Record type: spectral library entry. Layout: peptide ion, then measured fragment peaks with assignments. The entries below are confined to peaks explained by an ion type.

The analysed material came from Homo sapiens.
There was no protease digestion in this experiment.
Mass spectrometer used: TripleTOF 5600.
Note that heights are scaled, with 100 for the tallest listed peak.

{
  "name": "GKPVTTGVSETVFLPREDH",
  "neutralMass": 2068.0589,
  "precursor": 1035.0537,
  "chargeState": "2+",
  "mz": [1865.977, 1485.748, 1428.736, 1416.790, 1329.648, 1242.649, 1012.526, 942.500, 913.450, 766.394, 653.296, 365.219],
  "rel_int": [48, 100, 53, 44, 60, 53, 49, 39, 61, 39, 64, 41],
  "ion": ["y(17)-H2O", "y(13)", "y(12)", "b(14)", "y(11)", "y(10)", "y(8)", "y(17) 2+", "y(7)", "y(6)", "y(5)", "b(4)-NH3"]
}
Reliability: 99%

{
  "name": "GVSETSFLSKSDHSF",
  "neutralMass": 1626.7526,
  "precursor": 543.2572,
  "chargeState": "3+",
  "mz": [1255.571, 1237.585, 1154.545, 920.446, 902.434, 807.365, 736.339, 727.329, 692.826, 628.301, 592.244, 537.258, 253.115, 217.078, 189.083, 157.095, 129.100, 120.079, 110.070],
  "rel_int": [8, 8, 15, 9, 8, 22, 100, 9, 10, 26, 9, 19, 10, 24, 18, 29, 92, 11, 12],
  "ion": ["y(11)", "y(11)-H2O", "y(10)", "y(8)", "y(8)-H2O", "y(7)", "y(13) 2+", "y(13)-H2O 2+", "y(12) 2+", "y(11) 2+", "y(5)", "precursor-H2O 3+", "y(2)", "int(SE)", "int(TS)", "b(2)", "a(2)", "imm. F", "imm. H"]
}
Reliability: 99%